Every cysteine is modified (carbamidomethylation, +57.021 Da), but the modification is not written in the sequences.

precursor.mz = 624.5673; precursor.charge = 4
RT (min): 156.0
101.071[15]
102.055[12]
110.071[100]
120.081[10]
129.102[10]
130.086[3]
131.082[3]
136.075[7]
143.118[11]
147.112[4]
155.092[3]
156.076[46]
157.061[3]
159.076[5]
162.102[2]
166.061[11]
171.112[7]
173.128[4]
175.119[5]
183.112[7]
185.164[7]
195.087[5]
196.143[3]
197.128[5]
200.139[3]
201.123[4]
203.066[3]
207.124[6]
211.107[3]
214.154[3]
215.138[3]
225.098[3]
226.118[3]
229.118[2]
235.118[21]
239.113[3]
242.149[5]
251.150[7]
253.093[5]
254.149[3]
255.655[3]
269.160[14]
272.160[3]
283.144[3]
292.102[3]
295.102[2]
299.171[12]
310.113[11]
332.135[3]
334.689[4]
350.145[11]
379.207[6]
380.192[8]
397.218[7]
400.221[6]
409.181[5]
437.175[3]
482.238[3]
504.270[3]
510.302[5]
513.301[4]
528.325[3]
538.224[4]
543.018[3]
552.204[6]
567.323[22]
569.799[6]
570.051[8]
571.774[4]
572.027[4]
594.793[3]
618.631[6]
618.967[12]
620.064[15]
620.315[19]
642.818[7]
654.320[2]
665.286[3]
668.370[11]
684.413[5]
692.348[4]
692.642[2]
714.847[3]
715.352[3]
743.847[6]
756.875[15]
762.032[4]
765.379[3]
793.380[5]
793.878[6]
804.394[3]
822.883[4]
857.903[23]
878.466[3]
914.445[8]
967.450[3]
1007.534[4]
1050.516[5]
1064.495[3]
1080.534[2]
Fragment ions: 110.071 immonium H, 156.076 y1, 857.903 b16++, 567.323 y5, 235.118 internal PH, 620.315 precursor-NH3++++, 620.064 precursor-H2O++++, 101.071 immonium Q, 269.160 y2, 102.055 immonium E, 299.171 internal GLQ, 668.370 y6, 143.118 internal GL-CO, 350.145 internal DPH, 310.113 internal HGD, 380.192 y3-NH3, 914.445 b17++, 171.112 internal GL, 397.218 y3, 251.150 y2-H2O, 379.207 y3-H2O, 400.221 internal TGLQ, 793.878 b15++ M+1, 552.204 b5, 207.124 internal PH-CO, 743.847 b14++, 159.076 internal TG, 197.128 internal IT-H2O, 242.149 internal LQ, 510.302 y4, 195.087 internal HG, 793.380 b15++, 253.093 internal HD, 409.181 a4, 334.689 y6++, 201.123 internal DI-CO, 225.098 internal HD-CO, 214.154 internal LQ-CO, 665.286 b6, 272.160 internal ITG, 437.175 b4, 131.082 internal TG-CO, 254.149 internal ITG-H2O, 1064.495 b10, 215.138 internal IT, 203.066 b2, 255.655 y4++, 229.118 internal DI
Best candidate: SDPHDITGLQIHGDVELTGIQIH
Assignment confidence: 99%
Modified residues: none | Molecular formula: C108H171N31O37 | Calculated mass: 2494.2452 Da | Mass error: -2.0 ppm | Cleavages seen: 14 of 22 | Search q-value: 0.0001 | Protein: Galectin (bma-lec-1, A0A0K0JMF7) | Protein positions: 255-277 | Precursor neutral mass: 2494.240 Da

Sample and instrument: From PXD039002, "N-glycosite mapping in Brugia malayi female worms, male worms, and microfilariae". Biological source: Brugia malayi. Sample conditions: material: whole worms; time: adult male; treatment: PNGase F deglycosylation in 18O water; extract: total tryptic peptides (no enrichment). The digestion used trypsin. Recorded on Q Exactive.